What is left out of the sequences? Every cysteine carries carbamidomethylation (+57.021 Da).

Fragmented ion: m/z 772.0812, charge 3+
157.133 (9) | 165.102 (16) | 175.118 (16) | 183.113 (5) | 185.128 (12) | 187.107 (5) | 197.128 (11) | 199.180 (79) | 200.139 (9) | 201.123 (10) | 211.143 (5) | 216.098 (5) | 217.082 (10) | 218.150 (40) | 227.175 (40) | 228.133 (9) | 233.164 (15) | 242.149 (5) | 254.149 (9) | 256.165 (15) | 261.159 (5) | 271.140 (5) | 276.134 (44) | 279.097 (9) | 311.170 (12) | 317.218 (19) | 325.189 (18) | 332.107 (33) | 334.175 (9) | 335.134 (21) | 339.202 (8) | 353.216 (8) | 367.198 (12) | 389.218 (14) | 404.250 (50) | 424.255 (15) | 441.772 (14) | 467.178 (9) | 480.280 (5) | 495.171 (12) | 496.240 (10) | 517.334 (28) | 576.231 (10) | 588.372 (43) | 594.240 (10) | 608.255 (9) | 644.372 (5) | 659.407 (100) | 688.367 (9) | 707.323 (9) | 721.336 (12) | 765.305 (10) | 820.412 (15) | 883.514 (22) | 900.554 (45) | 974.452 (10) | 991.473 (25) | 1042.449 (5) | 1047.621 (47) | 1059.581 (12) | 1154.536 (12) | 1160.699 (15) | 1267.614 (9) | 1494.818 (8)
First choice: IISEDYVNGYLFQLAALSVAK, almost certain, 99%
Molecular formula: C108H168N24O32
Precursor mass error: -1.7 ppm
Bonds covered: 13 of 20
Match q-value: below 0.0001
From protein: Peptide/opine/nickel uptake family ABC transporter, periplasmic substrate-binding protein (SPO0101, Q5LWP6)
Residues: 451-471
Species: Ruegeria pomeroyi
Observed mass: 2313.222 Da
Order not shown by the fragments: S3-Y6, N8-G9, Q13-L14, A20-K21
Marked peaks:
157.133 (9) <internal LA-CO> | 165.102 (16) <?> | 175.118 (16) <?> | 183.113 (5) <?> | 185.128 (12) <internal LA> | 187.107 (5) <internal SV> | 197.128 (11) <?> | 199.180 (79) <a2> | 200.139 (9) <y2-H2O> | 201.123 (10) <y2-NH3> | 211.143 (5) <?> | 216.098 (5) <?> | 217.082 (10) <internal SE> | 218.150 (40) <y2> | 227.175 (40) <b2> | 228.133 (9) <?> | 233.164 (15) <internal LF-CO> | 242.149 (5) <internal QL> | 254.149 (9) <?> | 256.165 (15) <internal LAA> | 261.159 (5) <internal LF> | 271.140 (5) <internal VNG> | 276.134 (44) <internal FQ> | 279.097 (9) <internal DY> | 311.170 (12) <?> | 317.218 (19) <y3> | 325.189 (18) <?> | 332.107 (33) <internal SED> | 334.175 (9) <internal GYL> | 335.134 (21) <internal NGY> | 339.202 (8) <?> | 353.216 (8) <?> | 367.198 (12) <?> | 389.218 (14) <internal LFQ> | 404.250 (50) <y4> | 424.255 (15) <?> | 441.772 (14) <y9-H2O²⁺> | 467.178 (9) <?> | 480.280 (5) <?> | 495.171 (12) <internal SEDY> | 496.240 (10) <?> | 517.334 (28) <y5> | 576.231 (10) <?> | 588.372 (43) <y6> | 594.240 (10) <?> | 608.255 (9) <?> | 644.372 (5) <?> | 659.407 (100) <y7> | 688.367 (9) <?> | 707.323 (9) <?> | 721.336 (12) <b6> | 765.305 (10) <?> | 820.412 (15) <b7> | 883.514 (22) <?> | 900.554 (45) <y9> | 974.452 (10) <b9-NH3> | 991.473 (25) <b9> | 1042.449 (5) <?> | 1047.621 (47) <y10> | 1059.581 (12) <?> | 1154.536 (12) <b10> | 1160.699 (15) <y11> | 1267.614 (9) <b11> | 1494.818 (8) <y14>

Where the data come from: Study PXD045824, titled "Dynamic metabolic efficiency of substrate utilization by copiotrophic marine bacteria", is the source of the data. Species listed for the study: Alteromonas macleodii and Ruegeria pomeroyi DSS-3. Recorded for this sample: strain: DSS-3; material: cells; medium: acetate. The proteins underwent trypsin digestion. The experiment used Orbitrap Fusion as its mass spectrometer.